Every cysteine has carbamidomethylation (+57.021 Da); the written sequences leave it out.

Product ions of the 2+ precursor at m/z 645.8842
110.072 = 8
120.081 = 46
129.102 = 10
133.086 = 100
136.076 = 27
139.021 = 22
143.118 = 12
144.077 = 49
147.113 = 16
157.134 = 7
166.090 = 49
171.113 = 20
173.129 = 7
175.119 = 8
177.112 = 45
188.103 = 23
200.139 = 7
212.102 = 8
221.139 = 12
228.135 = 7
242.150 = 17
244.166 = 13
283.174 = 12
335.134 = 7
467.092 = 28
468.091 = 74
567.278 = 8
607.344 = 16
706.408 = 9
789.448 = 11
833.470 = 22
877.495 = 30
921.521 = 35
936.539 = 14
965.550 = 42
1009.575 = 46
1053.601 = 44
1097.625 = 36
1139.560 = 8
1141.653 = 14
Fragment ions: 147.113 [y(1) +K], 936.539 [y(8)], 171.113 [b(2) +VA], 242.150 [b(3) +A], 129.102 [y(1)-18], 143.118 [a(2)], 120.081 [Imm-F]
Interpretation: VAAIIDTLISFK
Chance of being right: 90%
Modifications: none
Molecular formula: C61H103N13O17
Intensity explained: 14%
Backbone bonds with an ion: 4 of 11
Protein's organism: Danio rerio
Precursor neutral mass: 1289.754 Da
Order not shown by the fragments: V1-A2, I5-F11

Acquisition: Sample from Danio rerio. Experimental condition: material: larval heads. The proteins were cleaved with trypsin. The data come from Q Exactive. Fragment m/z values are singly charged equivalents where a charge could be assigned, and as recorded otherwise.